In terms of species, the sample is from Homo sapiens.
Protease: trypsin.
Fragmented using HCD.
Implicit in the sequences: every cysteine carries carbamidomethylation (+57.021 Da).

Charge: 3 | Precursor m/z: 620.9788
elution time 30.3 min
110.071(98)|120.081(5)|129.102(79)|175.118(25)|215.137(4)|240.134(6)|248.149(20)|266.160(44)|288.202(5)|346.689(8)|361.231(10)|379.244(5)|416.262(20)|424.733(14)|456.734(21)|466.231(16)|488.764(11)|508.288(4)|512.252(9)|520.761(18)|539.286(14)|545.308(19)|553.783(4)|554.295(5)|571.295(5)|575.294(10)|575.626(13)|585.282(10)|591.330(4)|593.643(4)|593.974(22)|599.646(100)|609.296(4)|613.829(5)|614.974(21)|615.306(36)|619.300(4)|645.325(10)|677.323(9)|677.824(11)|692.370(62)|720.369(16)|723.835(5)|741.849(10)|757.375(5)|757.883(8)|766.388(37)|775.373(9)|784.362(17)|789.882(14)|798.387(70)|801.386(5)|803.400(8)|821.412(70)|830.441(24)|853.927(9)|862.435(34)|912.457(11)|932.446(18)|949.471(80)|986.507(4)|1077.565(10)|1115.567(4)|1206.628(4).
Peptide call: HKLEM(ox)EKQEFEQLR
Confidence: confident
Close rivals: none
PTMs: oxidation on M5
Formula: C80H129N23O26S
Calculated mass: 1859.9200 Da
Error: -2.9 ppm
Protein: Nexilin (NEXN, Q0ZGT2)
Location: 399-412
Organism: Homo sapiens
Neutral mass: 1859.915 Da
Peak labels:
immonium H 110.071
immonium F 120.081
y1 175.118
b2-H2O 248.149
b2 266.160
y2 288.202
y5^2 346.689
b3-H2O 361.231
b3 379.244
y3 416.262
b7^2 456.734
y7-H2O^2 466.231
b4 508.288
b8-NH3^2 512.252
b8^2 520.761
y8^2 539.286
y4 545.308
y13^3 575.294
y13^3 13C 575.626
b9^2 585.282
precursor-CH4SO^3 599.646
precursor-H2O^3 614.974
precursor-NH3^3 615.306
y10-CH4SO^2 645.325
y10^2 677.323
y10^2 13C 677.824
y5 692.370
b6-CH4SO 720.369
y11^2 741.849
y12-CH4SO^2 766.388
b6 784.362
y12-NH3^2 789.882
y12^2 798.387
y6-H2O 803.400
y6 821.412
y13-CH4SO^2 830.441
y13-NH3^2 853.927
y13^2 862.435
b7 912.457
y7-NH3 932.446
y7 949.471
y8 1077.565